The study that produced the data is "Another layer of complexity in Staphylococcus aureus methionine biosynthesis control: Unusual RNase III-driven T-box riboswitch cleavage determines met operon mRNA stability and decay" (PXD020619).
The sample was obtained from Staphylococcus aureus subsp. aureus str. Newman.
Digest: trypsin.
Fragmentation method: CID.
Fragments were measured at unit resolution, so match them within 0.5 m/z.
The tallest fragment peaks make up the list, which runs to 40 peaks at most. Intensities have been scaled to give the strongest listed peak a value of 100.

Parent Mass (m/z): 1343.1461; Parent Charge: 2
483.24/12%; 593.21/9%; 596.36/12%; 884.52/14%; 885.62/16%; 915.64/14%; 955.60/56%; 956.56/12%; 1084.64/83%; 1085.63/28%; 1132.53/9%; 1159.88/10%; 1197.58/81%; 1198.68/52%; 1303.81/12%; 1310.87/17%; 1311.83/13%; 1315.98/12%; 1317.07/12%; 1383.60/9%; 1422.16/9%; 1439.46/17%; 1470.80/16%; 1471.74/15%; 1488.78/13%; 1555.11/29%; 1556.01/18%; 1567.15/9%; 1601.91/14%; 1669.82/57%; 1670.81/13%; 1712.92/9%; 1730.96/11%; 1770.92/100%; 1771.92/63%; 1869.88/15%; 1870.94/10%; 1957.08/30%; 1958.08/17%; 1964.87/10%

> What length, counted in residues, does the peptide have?
Residue count: 24.

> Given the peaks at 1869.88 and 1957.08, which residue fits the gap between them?
Here the gap is 87.20, a match for serine (S) with its residue mass of 87.03.

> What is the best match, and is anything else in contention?
ESNGLIDSVTDDEILEAYQLMTTK
Match confidence: confident, 99%

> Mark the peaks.
483.24 (b5-H2O), 593.21 (y5), 596.36 (b6-H2O), 884.52 (y7), 915.64 (b9), 955.60 (y8), 956.56 (y8 iso1), 1084.64 (y9), 1085.63 (y9 iso1), 1197.58 (y10), 1198.68 (y10 iso1), 1310.87 (y11), 1311.83 (y11 iso1), 1470.80 (b14-H2O), 1488.78 (b14), 1555.11 (y13), 1556.01 (y13 iso1), 1601.91 (b15), 1669.82 (y14), 1670.81 (y14 iso1), 1712.92 (b16-H2O), 1730.96 (b16), 1770.92 (y15), 1771.92 (y15 iso1), 1869.88 (y16), 1870.94 (y16 iso1), 1957.08 (y17), 1958.08 (y17 iso1), 1964.87 (b18)